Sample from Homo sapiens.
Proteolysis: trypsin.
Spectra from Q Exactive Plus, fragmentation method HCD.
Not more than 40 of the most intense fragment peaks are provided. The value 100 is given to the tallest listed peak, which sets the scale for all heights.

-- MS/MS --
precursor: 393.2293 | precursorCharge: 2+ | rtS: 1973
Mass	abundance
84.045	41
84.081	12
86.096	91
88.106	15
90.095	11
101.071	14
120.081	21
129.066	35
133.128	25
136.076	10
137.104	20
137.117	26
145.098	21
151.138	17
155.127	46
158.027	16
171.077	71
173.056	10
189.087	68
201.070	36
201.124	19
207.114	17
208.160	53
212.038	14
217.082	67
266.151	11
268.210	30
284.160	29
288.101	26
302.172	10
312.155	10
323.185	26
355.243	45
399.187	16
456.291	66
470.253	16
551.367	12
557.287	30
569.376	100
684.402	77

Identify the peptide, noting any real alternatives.
TDLTSLK[Label:13C(6)15N(2)] (99%)

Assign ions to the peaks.
ion	m/z
immonium L/I	86.096
y1-H2O+	137.117
y1+	155.127
a2+	189.087
internal SL	201.124
b2+	217.082
y2+	268.210
a3+	302.172
b3-H2O+	312.155
y3+	355.243
y4+	456.291
y5-H2O+	551.367
y5+	569.376
y6+	684.402

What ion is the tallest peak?
The ion y5+ gives the peak at m/z 569.376; it corresponds to the last 5 residues (LTSLK), charge 1+.